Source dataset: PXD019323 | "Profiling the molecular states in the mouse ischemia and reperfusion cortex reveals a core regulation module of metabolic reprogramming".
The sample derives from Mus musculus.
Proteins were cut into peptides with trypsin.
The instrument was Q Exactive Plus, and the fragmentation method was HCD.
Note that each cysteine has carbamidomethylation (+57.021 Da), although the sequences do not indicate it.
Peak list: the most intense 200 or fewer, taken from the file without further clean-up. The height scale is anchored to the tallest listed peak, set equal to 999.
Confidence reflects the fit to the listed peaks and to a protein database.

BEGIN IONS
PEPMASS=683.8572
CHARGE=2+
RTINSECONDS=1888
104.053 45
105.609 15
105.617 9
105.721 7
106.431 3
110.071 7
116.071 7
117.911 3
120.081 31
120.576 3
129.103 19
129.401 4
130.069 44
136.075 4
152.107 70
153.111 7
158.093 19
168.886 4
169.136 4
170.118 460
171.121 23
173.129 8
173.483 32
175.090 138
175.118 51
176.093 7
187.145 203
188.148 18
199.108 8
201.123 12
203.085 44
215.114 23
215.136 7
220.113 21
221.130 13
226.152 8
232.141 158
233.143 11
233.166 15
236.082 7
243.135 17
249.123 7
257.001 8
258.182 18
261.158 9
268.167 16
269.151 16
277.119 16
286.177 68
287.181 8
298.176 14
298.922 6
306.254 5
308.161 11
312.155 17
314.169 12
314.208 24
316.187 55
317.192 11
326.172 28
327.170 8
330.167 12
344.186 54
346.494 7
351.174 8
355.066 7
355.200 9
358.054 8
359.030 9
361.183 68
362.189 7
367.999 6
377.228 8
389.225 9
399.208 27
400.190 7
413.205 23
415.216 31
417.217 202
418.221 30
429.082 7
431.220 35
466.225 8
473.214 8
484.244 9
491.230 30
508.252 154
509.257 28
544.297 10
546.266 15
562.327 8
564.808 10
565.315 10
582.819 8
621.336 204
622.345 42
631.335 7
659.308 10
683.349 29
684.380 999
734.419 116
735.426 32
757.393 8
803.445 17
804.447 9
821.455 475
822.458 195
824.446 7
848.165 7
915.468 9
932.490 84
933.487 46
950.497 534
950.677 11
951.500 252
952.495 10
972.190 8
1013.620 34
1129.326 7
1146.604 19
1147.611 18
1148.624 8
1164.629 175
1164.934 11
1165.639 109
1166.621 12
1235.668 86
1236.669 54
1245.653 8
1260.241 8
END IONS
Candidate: MAK[hydroxyisobutyryl]ESLLFEGR
Estimated confidence: 90%
Close rivals: none
Calculated mass: 1365.6962 Da
Precursor mass error: +2.6 ppm
Matched intensity: 58%
Measured neutral mass: 1365.700 Da
Stretches of unproven order: none
What each peak is: imm M (104.053); imm F (120.081); y1-NH3 (158.093); int. SL-CO (173.129); a2 (175.090); y1 (175.118); a2 isotope (176.093); int. SL (201.123); b2 (203.085); y2-NH3 (215.114); y2 (232.141); y2 isotope (233.143); int. LF-CO (233.166); int. FE-CO (249.123); int. AK[hydroxyisobutyryl]-CO (258.182); int. LF (261.158); int. FE (277.119); int. AK[hydroxyisobutyryl] (286.177); int. AK[hydroxyisobutyryl] isotope (287.181); int. ESL-H2O (312.155); int. SLL (314.208); int. ESL (330.167); y3 (361.183); y3 isotope (362.189); a3 (389.225); b3-H2O (399.208); b3-NH3 (400.190); b3 (417.217); b3 isotope (418.221); y4-NH3 (491.230); y4 (508.252); y4 isotope (509.257); int. K[hydroxyisobutyryl]ESL (544.297); b4 (546.266); y9++ (582.819); y5 (621.336); y5 isotope (622.345); y6 (734.419); y6 isotope (735.426); y7-H2O (803.445); y7-H2O isotope (804.447); y7 (821.455); y7 isotope (822.458); y8-H2O (932.490); y8-H2O isotope (933.487); y8 (950.497); y8 isotope (951.500); y9 (1164.629); y9 isotope (1165.639); y10 (1235.668); y10 isotope (1236.669)